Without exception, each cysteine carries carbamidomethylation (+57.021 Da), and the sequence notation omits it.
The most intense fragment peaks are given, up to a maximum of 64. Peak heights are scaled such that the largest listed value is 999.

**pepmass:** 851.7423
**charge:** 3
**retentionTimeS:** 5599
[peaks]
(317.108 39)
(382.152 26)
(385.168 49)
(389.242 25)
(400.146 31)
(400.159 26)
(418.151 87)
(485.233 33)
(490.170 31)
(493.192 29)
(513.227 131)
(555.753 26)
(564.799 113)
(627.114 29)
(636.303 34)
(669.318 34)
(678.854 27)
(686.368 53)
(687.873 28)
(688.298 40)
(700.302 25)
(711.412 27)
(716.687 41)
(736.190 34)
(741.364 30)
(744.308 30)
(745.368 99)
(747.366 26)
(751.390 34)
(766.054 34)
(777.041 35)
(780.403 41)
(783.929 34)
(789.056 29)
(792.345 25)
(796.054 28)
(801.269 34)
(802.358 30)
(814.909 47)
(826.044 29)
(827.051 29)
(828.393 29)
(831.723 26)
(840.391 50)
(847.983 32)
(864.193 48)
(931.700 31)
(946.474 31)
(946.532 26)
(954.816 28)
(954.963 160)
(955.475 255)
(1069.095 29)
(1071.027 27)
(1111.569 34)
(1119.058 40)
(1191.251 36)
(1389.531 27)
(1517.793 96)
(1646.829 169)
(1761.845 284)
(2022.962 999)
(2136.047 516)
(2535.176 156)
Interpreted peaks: 745.37 (y7), 564.80 (y10(2+) +NLR), 1517.79 (y13 +FLE), 1646.83 (y14 +E), 1761.85 (y15 +D), 954.96 (y16(2+) +F), 2022.96 (y17 +N), 2136.05 (y18 +I), 1119.06 (y19(2+) +T), 317.11 (b4), 418.15 (b5 +T), 792.35 (b8 +INF), 1111.57 (y10-17), 814.91 (y14-18(2+)), 400.15 (b5-18), 513.23 (b6-18)
Possible peptides:
* DGSGTINFDEFLENLRPPMSSAR - 0.90
Calculated mass: 2552.1966 Da; Precursor mass error: +3.3 ppm; Share of listed intensity explained: 60%; Cleavages seen: 9 of 22; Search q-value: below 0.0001; Measured neutral mass: 2552.205 Da

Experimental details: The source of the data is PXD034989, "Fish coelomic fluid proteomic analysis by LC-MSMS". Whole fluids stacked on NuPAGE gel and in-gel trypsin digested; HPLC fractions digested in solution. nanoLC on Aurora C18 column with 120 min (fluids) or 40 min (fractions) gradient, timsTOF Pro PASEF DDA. Digestion was done with trypsin. The peptides were measured on timsTOF Pro.